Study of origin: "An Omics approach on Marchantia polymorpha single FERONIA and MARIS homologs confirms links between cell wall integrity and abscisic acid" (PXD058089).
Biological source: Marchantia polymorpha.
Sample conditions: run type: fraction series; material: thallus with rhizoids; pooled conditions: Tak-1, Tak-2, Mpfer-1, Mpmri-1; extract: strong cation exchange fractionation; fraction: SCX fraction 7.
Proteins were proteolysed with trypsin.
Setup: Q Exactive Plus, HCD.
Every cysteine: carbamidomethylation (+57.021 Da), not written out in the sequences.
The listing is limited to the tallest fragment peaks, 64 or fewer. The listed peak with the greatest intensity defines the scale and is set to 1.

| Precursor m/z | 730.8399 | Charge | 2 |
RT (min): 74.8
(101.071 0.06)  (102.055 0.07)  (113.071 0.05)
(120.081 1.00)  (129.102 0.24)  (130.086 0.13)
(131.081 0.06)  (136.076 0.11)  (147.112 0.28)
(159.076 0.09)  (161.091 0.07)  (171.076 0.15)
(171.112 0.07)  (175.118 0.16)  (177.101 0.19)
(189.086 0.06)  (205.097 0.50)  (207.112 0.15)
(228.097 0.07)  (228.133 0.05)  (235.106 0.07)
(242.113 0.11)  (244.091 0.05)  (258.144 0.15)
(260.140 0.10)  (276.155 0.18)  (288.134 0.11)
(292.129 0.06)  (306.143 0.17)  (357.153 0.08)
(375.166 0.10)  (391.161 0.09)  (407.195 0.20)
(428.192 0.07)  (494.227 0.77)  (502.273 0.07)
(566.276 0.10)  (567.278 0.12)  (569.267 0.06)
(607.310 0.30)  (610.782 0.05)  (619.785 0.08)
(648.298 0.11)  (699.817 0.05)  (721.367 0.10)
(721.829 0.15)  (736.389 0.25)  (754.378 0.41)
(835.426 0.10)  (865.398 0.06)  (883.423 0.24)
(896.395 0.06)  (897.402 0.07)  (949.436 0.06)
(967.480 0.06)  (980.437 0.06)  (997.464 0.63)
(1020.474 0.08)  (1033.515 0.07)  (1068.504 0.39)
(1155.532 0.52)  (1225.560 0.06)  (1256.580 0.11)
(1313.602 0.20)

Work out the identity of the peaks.
120.081 [immonium F], 494.227 [y4], 997.464 [y8], 1155.532 [y10], 205.097 [b2], 754.378 [y6], 1068.504 [y9], 607.310 [y5], 147.112 [y1], 883.423 [y7], 129.102 [y1-H2O], 407.195 [y3], 1313.602 [y12], 177.101 [a2], 276.155 [y2], 306.143 [b3], 721.829 [p-H2O 2+], 171.076 [internal TS-H2O], 258.144 [y2-H2O], 130.086 [y1-NH3], 1256.580 [y11], 288.134 [b3-H2O], 648.298 [y12-H2O 2+], 375.166 [b4-H2O], 159.076 [internal GT], 391.161 [internal NEF], 619.785 [y11-H2O 2+], 102.055 [immonium E], 161.091 [internal TS-CO], 189.086 [internal TS], 569.267 [y10-H2O 2+], 949.436 [b9-H2O], 980.437 [y8-NH3], 131.081 [internal GT-CO], 244.091 [internal NE]

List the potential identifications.
FGTSANEFISMEK
Estimated confidence: confident, 99%

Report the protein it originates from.
Aminotransferase class I/classII large domain-containing protein (Mp_1g17180, A0AAF6AR45), residues 249 to 261 (other genes whose proteins hold it: 1).